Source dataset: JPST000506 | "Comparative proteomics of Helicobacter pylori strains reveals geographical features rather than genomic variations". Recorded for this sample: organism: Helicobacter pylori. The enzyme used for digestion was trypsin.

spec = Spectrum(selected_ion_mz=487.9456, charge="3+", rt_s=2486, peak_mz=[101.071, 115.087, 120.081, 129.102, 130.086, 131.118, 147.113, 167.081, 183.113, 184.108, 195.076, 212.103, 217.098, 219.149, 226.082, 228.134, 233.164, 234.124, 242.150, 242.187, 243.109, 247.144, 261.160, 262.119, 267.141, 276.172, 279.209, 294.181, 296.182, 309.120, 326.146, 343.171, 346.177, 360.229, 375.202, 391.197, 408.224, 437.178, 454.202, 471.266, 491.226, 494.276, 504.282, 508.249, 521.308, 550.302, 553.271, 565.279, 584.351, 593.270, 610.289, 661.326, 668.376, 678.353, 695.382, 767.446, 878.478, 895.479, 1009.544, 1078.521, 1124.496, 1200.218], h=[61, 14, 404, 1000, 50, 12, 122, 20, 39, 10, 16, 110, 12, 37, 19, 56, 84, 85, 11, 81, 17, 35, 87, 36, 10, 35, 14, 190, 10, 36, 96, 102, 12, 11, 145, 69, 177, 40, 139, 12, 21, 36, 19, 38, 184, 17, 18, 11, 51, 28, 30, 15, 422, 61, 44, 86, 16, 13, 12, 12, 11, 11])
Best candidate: LKPNNQVFLNFK
Conf.: almost certain, 99%
Modifications: none; Chemical formula: C69H108N18O17; Calculated mass: 1460.8140 Da; Mass error: +0.7 ppm; Explained intensity: 84%; Backbone bonds with an ion: 9 of 11; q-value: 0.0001; From protein: Malate:quinone oxidoreductase (mqo, O24913); Protein positions: 181-192; Species: Helicobacter pylori; Neutral mass: 1460.815 Da
Ion assignments: 101.071 imm(Q); 120.081 imm(F); 129.102 y1-H2O; 130.086 y1-NH3; 147.113 y1; 184.108 int. PN-CO; 212.103 int. PN; 219.149 int. VF-CO; 228.134 int. QV; 234.124 int. NF-CO; 242.187 b2; 243.109 int. NQ; 247.144 int. VF; 261.160 y4^2; 262.119 int. NF; 276.172 y2-H2O; 294.181 y2; 326.146 int. PNN; 360.229 int. VFL; 375.202 y9^3; 391.197 y3-NH3; 408.224 y3; 454.202 int. PNNQ; 471.266 b8^2; 504.282 y4-NH3; 521.308 y4; 550.302 b5-NH3; 553.271 int. PNNQV; 668.376 y5; 678.353 b6-NH3; 695.382 b6; 767.446 y6; 878.478 y7-NH3; 1009.544 y8